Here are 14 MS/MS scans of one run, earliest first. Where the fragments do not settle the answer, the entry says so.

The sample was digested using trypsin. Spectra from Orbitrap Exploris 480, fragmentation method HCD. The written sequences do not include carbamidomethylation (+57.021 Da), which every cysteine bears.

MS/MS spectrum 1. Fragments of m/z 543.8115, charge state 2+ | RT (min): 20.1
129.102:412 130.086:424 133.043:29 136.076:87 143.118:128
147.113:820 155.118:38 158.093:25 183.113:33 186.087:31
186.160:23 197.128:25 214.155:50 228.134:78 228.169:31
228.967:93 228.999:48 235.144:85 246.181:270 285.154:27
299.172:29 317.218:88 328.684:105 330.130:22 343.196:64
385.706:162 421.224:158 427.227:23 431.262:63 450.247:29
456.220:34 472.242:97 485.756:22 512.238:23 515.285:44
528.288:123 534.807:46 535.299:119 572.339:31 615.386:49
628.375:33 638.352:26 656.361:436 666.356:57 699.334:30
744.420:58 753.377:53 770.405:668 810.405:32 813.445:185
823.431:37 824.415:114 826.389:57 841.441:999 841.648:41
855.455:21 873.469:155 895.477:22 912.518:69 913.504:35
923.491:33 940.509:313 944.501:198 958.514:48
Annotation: 147.113 is y1, 246.181 is y2, 317.218 is y3, 431.262 is y4, 615.386 is y6, 744.420 is y7, 873.469 is y8, 944.501 is y9, 214.155 is b2, 343.196 is b3, 472.242 is b4, 656.361 is b6, 328.684 is b6(2+), 770.405 is b7, 385.706 is b7(2+), 841.441 is b8, 421.224 is b8(2+), 940.509 is b9, 129.102 is y1-H2O, 130.086 is y1-NH3, 228.169 is y2-H2O, 855.455 is y8-H2O, 197.128 is b2-NH3, 638.352 is b6-H2O, 753.377 is b7-NH3, 823.431 is b8-H2O, 824.415 is b8-NH3, 923.491 is b9-NH3, 186.160 is a2, 813.445 is a8, 912.518 is a9, 534.807 is parent-H2O(2+), 535.299 is parent-NH3(2+), 158.093 is NA-CO internal, 186.087 is NA internal, 228.134 is LN internal, 285.154 is NAV internal, 299.172 is ALN internal, 330.130 is AEE internal
Suggested sequence: K[Methyl]AEEALNAVK (confidence 0.90)
Theoretical neutral mass: 1085.6081 Da
Share of listed intensity explained: 84%
Bond coverage: 8 of 9

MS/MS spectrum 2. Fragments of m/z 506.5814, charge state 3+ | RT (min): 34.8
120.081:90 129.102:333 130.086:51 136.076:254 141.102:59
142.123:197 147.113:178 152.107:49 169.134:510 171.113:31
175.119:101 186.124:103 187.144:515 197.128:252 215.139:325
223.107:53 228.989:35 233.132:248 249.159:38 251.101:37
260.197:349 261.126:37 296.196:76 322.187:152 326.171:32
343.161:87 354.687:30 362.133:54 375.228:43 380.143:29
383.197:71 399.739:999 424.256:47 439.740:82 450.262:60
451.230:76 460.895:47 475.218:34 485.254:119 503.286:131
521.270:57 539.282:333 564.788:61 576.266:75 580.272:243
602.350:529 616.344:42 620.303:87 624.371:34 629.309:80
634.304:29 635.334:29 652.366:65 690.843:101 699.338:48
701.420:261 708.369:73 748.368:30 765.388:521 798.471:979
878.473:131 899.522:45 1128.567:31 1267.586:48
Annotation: no ion series assigned
Suggested sequence: unidentified

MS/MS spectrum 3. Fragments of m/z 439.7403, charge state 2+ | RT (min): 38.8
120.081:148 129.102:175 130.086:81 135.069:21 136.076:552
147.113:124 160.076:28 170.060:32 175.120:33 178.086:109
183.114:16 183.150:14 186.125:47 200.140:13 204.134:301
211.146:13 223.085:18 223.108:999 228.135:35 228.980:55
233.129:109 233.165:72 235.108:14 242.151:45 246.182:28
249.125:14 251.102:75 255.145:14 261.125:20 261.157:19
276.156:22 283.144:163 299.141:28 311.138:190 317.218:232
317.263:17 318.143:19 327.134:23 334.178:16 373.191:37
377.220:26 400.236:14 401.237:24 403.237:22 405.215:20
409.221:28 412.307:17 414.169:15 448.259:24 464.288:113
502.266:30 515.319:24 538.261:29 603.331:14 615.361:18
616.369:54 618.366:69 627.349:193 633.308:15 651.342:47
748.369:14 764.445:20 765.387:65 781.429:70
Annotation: 147.113 is y1, 246.182 is y2, 377.220 is y3, 448.259 is y4, 618.366 is y6, 781.429 is y7, 261.125 is b2, 318.143 is b3, 502.266 is b5, 633.308 is b6, 129.102 is y1-H2O, 130.086 is y1-NH3, 233.129 is a2, 242.151 is GLA internal, 334.178 is YGL internal, 373.191 is GLAM internal, 405.215 is YGLA internal, 136.076 is Imm-Y
Suggested sequence: PYGLAMVK (confidence 0.90)
Theoretical neutral mass: 877.4732 Da
Share of listed intensity explained: 30%
Bond coverage: 7 of 7

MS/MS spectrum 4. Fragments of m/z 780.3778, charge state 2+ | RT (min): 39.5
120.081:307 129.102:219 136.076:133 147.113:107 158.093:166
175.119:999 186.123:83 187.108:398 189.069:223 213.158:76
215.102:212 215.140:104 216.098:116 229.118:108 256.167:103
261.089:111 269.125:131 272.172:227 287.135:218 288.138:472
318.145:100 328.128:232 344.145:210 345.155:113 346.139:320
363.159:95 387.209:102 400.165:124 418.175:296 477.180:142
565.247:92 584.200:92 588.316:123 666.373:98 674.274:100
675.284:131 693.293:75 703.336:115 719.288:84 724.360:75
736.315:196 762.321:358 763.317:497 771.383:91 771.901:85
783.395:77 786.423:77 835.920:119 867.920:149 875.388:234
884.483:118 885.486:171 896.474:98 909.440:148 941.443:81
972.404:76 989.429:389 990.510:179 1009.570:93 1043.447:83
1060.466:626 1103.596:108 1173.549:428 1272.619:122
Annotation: 175.119 is y1, 588.316 is y5, 703.336 is y6, 875.388 is y8, 989.429 is y9, 1060.466 is y10, 1173.549 is y11, 1272.619 is y12, 189.069 is b2, 288.138 is b3, 387.209 is b4, 158.093 is y1-NH3, 972.404 is y9-NH3, 1043.447 is y10-NH3, 256.167 is GVV internal
Suggested sequence: MGVVLANGN[Deamidated]DVNEAR (confidence 0.95)
Theoretical neutral mass: 1558.7410 Da
Share of listed intensity explained: 36%
Bond coverage: 9 of 14

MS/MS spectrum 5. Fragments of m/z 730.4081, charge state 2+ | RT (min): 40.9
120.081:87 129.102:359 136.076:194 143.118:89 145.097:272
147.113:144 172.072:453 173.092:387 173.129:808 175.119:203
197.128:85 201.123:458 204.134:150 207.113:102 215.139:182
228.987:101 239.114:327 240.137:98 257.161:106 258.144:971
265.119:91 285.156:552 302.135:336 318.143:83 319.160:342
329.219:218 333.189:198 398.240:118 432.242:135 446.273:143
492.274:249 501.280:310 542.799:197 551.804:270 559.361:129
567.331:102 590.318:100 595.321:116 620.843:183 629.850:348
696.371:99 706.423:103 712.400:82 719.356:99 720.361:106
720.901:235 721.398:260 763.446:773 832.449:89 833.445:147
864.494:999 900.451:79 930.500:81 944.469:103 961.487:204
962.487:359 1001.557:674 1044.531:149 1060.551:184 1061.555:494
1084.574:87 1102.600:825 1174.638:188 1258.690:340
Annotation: 175.119 is y1, 333.189 is y3, 446.273 is y4, 559.361 is y5, 706.423 is y6, 763.446 is y7, 864.494 is y8, 1001.557 is y9, 501.280 is y9(2+), 1102.600 is y10, 551.804 is y10(2+), 1258.690 is y12, 629.850 is y12(2+), 201.123 is b2, 258.144 is b3, 595.321 is b6, 696.371 is b7, 900.451 is b9, 492.274 is y9-H2O(2+), 542.799 is y10-H2O(2+), 620.843 is y12-H2O(2+), 240.137 is b3-H2O, 173.129 is a2, 720.901 is parent-H2O(2+), 721.398 is parent-NH3(2+), 197.128 is IT-H2O internal, 215.139 is IT internal, 239.114 is TH internal, 120.081 is Imm-F
Suggested sequence: SIGVTHTGFIITGR at M+1 (confidence 0.99)
Theoretical neutral mass: 1457.7991 Da
Share of listed intensity explained: 59%
Bond coverage: 11 of 13

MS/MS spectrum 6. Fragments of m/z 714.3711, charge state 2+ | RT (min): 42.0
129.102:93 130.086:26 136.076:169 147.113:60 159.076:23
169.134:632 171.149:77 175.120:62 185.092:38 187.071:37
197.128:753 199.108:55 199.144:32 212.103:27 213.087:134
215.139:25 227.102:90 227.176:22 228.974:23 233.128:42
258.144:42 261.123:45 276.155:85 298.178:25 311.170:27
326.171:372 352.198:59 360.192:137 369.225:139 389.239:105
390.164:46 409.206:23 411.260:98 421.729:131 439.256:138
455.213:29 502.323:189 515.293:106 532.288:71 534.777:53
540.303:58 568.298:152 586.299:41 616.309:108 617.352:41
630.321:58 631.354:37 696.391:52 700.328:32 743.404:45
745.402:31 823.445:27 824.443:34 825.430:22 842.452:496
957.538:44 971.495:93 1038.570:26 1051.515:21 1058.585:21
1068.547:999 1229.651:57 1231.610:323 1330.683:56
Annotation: 175.120 is y1, 369.225 is y3, 532.288 is y4, 631.354 is y5, 745.402 is y6, 842.452 is y7, 421.729 is y7(2+), 971.495 is y8, 1068.547 is y9, 534.777 is y9(2+), 1231.610 is y10, 616.309 is y10(2+), 1330.683 is y11, 197.128 is b2, 360.192 is b3, 352.198 is y3-NH3, 825.430 is y7-NH3, 1051.515 is y9-NH3, 169.134 is a2, 199.108 is PE-CO internal, 212.103 is PN internal, 227.102 is PE internal, 233.128 is YP-CO internal, 261.123 is YP internal, 311.170 is PNV internal, 390.164 is YPE internal, 700.328 is PEPNVY internal, 136.076 is Imm-Y
Suggested sequence: PVYPEPNVYPPR (confidence 0.99)
Theoretical neutral mass: 1426.7245 Da
Share of listed intensity explained: 66%
Bond coverage: 10 of 11

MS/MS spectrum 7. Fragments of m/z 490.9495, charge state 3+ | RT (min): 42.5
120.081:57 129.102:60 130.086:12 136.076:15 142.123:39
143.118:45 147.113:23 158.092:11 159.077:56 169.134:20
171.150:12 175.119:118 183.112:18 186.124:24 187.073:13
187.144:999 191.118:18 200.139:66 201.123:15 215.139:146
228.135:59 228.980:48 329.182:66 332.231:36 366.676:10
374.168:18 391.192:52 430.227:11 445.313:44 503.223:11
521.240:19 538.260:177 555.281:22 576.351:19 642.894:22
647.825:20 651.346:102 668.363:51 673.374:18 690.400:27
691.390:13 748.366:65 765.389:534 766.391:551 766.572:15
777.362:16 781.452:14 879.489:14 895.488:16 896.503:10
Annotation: 147.113 is y1, 332.231 is y3, 445.313 is y4, 576.351 is y5, 690.400 is y6, 642.894 is y11(2+), 187.073 is b2, 555.281 is b5, 668.363 is b6, 781.452 is b7, 895.488 is b8, 129.102 is y1-H2O, 130.086 is y1-NH3, 673.374 is y6-NH3, 538.260 is b5-NH3, 651.346 is b6-NH3, 159.077 is a2
Suggested sequence: DAPK[Methyl]ELLNMIGKK (confidence 0.65) or DAPKE[Methyl]LLNMIGKK (confidence 0.20)

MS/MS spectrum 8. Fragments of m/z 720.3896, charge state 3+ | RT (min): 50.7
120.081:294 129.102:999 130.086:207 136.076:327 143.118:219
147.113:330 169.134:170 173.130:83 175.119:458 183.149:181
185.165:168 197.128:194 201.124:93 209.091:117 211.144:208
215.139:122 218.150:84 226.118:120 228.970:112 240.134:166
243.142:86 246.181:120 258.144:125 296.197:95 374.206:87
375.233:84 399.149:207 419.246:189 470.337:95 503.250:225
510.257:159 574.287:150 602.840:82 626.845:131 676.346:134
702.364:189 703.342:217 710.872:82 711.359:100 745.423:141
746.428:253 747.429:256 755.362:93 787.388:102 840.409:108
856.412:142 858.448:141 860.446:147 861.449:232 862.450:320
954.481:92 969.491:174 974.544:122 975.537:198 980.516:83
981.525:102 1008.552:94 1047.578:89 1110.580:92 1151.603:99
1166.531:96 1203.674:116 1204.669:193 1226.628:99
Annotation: 147.113 is y1, 246.181 is y2, 258.144 is b2, 840.409 is b8, 129.102 is y1-H2O, 130.086 is y1-NH3, 240.134 is b2-H2O, 120.081 is Imm-F
Suggested sequence: KEIAPDADIPVKVEEFEVK at M+3 (confidence 0.80) or other (confidence 0.20)

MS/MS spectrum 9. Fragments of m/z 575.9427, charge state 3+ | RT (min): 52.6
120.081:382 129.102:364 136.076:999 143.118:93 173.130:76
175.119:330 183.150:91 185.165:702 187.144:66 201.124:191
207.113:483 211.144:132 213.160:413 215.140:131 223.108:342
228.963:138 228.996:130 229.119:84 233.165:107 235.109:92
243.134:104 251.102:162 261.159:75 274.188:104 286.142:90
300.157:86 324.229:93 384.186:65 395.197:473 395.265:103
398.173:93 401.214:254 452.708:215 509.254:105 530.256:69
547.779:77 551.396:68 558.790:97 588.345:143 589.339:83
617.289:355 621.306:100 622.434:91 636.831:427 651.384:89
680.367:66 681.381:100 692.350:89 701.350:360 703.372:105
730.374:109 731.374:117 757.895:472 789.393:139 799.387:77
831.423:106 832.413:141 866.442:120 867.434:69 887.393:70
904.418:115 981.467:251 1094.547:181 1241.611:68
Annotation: 588.345 is y5, 703.372 is y6, 866.442 is y7, 981.467 is y8, 1094.547 is y9, 547.779 is y9(2+), 1241.611 is y10, 621.306 is y10(2+), 235.109 is b2, 129.102 is y1-H2O, 401.214 is y3-NH3, 207.113 is a2, 286.142 is N[Deamidated]GL internal, 398.173 is SYF internal, 120.081 is Imm-F, 136.076 is Imm-Y
Suggested sequence: AYSYFLDYN[Deamidated]GLRDK (confidence 0.90)
Theoretical neutral mass: 1724.8046 Da
Share of listed intensity explained: 32%
Bond coverage: 7 of 13

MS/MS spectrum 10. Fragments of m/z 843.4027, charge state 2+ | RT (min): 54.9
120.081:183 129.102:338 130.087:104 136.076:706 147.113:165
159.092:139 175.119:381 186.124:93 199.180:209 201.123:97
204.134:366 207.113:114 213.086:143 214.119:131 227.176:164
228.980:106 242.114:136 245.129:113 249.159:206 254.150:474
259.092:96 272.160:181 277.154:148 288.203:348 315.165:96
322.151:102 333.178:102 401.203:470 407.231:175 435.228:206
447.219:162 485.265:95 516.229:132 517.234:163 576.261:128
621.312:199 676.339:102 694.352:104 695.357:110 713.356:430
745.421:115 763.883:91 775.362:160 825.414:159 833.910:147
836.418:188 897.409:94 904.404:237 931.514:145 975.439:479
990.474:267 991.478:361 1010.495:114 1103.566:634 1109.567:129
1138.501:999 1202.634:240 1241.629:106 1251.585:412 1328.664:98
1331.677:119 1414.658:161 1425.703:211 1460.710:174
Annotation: 175.119 is y1, 288.203 is y2, 775.362 is y6, 904.404 is y7, 975.439 is y8, 1138.501 is y9, 1251.585 is y10, 1414.658 is y11, 272.160 is b3, 435.228 is b4, 254.150 is b3-H2O, 407.231 is a4, 136.076 is Imm-Y
Suggested sequence: ASLYIYAENED[Methyl]DLR (confidence 0.35) or ASLYIYAENEDD[Methyl]LR (confidence 0.35) or ASLYIYAENE[Methyl]DDLR (confidence 0.20)

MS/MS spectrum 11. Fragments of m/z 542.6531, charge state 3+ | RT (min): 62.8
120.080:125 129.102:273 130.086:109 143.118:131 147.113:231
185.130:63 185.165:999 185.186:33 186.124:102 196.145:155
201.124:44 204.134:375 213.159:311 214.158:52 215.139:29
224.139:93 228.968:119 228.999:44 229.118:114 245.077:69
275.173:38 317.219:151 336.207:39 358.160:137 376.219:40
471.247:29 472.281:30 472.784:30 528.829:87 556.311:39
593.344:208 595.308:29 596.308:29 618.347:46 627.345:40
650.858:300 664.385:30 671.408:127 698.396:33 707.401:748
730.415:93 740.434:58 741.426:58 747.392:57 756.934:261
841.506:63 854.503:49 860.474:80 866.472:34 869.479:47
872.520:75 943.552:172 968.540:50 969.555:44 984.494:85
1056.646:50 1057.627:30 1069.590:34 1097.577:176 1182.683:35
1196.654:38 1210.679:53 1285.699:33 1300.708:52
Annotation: 147.113 is y1, 204.134 is y2, 317.219 is y3, 730.415 is y7, 872.520 is y8, 943.552 is y9, 472.281 is y9(2+), 593.344 is y11(2+), 1300.708 is y12, 650.858 is y12(2+), 707.401 is y13(2+), 756.934 is y14(2+), 213.159 is b2, 129.102 is y1-H2O, 130.086 is y1-NH3, 186.124 is y2-H2O, 854.503 is y8-H2O, 698.396 is y13-H2O(2+), 185.165 is a2, 201.124 is ID-CO internal, 229.118 is ID internal, 358.160 is DE[Methyl]V internal, 471.247 is VIDE[Methyl] internal, 472.784 is y9(2+) isotope
Suggested sequence: IVIDE[Methyl]VAK[Methyl]GLNEIGK (confidence 0.45) or IVID[Methyl]EVAK[Methyl]GLNEIGK (confidence 0.10) or other (confidence 0.45)

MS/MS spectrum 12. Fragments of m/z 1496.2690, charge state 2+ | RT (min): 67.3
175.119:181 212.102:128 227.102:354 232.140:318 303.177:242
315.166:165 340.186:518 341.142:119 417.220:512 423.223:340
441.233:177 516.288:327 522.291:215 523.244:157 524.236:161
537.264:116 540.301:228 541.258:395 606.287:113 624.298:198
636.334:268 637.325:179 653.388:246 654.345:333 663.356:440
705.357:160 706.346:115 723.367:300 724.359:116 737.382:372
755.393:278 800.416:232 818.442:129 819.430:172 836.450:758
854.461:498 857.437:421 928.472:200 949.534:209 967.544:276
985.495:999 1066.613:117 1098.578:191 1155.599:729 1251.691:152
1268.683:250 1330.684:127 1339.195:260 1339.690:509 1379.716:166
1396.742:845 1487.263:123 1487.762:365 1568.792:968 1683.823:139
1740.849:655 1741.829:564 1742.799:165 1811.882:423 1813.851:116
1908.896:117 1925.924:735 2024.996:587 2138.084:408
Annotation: no ion series assigned
Suggested sequence: not identified

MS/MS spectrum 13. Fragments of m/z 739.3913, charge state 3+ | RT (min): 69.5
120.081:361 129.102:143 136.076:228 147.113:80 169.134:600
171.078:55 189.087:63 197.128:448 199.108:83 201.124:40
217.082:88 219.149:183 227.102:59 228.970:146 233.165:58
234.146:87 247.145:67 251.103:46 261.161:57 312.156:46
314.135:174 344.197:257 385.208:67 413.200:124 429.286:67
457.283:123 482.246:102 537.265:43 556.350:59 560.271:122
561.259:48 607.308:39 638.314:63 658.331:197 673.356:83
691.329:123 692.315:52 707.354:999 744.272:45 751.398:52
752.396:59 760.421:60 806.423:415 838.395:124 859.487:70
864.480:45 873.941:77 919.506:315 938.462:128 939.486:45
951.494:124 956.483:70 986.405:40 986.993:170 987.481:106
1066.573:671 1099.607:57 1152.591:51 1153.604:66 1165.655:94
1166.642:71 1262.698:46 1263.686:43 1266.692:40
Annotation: 147.113 is y1, 691.329 is y6, 838.395 is y7, 951.494 is y8, 956.483 is b9, 1152.591 is b11, 129.102 is y1-H2O, 938.462 is b9-H2O, 120.081 is Imm-F, 1153.604 is b11 isotope
Suggested sequence: IGAN[Deamidated]HLFTTPVLIFGTEEQK (confidence 0.75) or other (confidence 0.25)

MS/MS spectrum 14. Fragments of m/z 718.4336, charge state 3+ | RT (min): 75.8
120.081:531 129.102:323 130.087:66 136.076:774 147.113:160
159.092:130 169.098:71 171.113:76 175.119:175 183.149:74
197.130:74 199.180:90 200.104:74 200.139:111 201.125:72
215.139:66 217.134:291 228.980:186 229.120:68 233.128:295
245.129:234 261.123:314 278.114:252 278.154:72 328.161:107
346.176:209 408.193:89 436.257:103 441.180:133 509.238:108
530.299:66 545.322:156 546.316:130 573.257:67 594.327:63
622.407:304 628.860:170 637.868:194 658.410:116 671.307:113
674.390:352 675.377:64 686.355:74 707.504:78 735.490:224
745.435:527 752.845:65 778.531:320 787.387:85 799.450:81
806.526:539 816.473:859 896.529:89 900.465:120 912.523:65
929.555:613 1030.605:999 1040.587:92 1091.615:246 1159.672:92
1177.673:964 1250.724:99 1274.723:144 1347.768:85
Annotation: 147.113 is y1, 686.355 is y6, 799.450 is y7, 912.523 is y8, 1040.587 is y9, 1250.724 is y11, 1347.768 is y12, 674.390 is y12(2+), 622.407 is b6, 735.490 is b7, 806.526 is b8, 129.102 is y1-H2O, 130.087 is y1-NH3, 200.139 is y2-H2O, 201.125 is y2-NH3, 778.531 is a8, 436.257 is PPLQ internal, 136.076 is Imm-Y
Suggested sequence: RLAPLALAPPLQLIAYYAAK (confidence 0.90)
Theoretical neutral mass: 2152.2772 Da
Share of listed intensity explained: 28%
Bond coverage: 9 of 19